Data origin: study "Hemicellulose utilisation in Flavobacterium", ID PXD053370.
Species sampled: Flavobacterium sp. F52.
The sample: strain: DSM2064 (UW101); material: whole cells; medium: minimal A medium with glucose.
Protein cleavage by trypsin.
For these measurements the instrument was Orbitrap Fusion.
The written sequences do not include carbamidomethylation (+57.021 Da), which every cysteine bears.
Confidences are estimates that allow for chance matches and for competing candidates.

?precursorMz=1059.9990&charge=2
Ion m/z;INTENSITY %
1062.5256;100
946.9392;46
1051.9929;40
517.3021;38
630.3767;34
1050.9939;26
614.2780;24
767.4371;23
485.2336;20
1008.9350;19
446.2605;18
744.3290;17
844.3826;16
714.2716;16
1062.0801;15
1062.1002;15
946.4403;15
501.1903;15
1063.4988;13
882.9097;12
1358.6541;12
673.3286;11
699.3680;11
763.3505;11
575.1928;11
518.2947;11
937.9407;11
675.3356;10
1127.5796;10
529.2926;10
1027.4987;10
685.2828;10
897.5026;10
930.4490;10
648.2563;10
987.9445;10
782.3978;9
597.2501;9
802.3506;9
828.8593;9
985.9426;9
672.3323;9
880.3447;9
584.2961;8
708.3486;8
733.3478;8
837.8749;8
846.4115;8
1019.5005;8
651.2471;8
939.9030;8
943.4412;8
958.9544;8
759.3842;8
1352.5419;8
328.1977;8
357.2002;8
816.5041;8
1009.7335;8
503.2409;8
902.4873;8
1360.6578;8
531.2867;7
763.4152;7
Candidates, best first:
1. INQEEFTMETEHIALEGK [0.90]
Modifications: none | Formula: C91H143N23O33S | Theoretical neutral mass: 2117.9939 Da | Precursor error: -4.9 ppm | Share of listed intensity explained: 33% | Measured neutral mass: 2117.983 Da | Residues the ladder does not order: I1-N2, Q3-E4, T7-E11, L15-K18
Ions assigned: a3 328.1977, y4 446.2605, b4 485.2336, int. NQEE 501.1903, y5 517.3021, b5-NH3 597.2501, b5 614.2780, y6 630.3767, b6-NH3 744.3290, y7 767.4371, b14-NH3^2+ 828.8593, b7-H2O 844.3826, y16-NH3^2+ 937.9407, y16^2+ 946.4403, precursor-H2O^2+ 1050.9939, b11 1352.5419, y12 1358.6541